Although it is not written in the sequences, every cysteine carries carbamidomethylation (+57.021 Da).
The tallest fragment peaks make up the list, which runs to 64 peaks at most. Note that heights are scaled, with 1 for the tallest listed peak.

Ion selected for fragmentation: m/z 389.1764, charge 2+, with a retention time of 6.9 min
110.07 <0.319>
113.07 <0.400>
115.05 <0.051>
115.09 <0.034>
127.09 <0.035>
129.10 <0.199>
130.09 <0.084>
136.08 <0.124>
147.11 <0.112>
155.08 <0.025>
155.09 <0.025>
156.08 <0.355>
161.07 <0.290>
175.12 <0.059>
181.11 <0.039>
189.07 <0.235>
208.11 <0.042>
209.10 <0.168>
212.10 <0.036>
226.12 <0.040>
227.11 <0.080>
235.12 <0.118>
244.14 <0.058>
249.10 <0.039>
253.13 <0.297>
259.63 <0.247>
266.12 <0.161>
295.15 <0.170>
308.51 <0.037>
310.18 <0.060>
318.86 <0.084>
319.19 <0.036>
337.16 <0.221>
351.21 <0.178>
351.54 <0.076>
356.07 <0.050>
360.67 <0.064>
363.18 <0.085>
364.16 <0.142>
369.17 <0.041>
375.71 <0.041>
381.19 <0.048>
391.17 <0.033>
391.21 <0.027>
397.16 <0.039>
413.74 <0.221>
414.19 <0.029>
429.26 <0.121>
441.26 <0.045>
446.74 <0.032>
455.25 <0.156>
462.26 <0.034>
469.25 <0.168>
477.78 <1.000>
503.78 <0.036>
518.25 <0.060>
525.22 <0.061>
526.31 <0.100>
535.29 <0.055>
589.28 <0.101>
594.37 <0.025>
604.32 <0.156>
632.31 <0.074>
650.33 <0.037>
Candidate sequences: {"GMAHQPH": "confident, 99%"}
PTMs: none | Molecular formula: C32H48N12O9S | Precursor error: -0.7 ppm | Share of listed intensity explained: 38% | Cleavages seen: 6 of 6 | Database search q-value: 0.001 | Protein match: Acetyl-CoA hydrolase (A0A0F7SFX9) | Location: 493-499 | Protein's organism: Phaffia rhodozyma
Interpreted peaks: 110.07 imm. H | 156.08 y1 | 161.07 a2 | 189.07 b2 | 235.12 y2-H2O | 253.13 y2 | 259.63 y4^2 | 295.15 y5^2 | 337.16 int AHQ | 360.67 y6^2 | 363.18 y3-H2O | 364.16 y3-NH3 | 369.17 a4 | 381.19 y3 | 397.16 b4 | 518.25 y4 | 525.22 b5 | 589.28 y5

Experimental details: The biological source of the sample is Phaffia rhodozyma. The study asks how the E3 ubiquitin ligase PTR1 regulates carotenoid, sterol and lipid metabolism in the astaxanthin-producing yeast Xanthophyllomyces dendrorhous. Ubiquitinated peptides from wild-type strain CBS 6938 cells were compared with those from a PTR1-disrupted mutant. Experimental condition: strain: CBS 6938; genotype: wild type; material: cells; time: 12 h culture; extract: K-ε-GG ubiquitin remnant peptide enrichment. enzyme=trypsin. Spectra were recorded on Q Exactive HF-X using HCD fragmentation.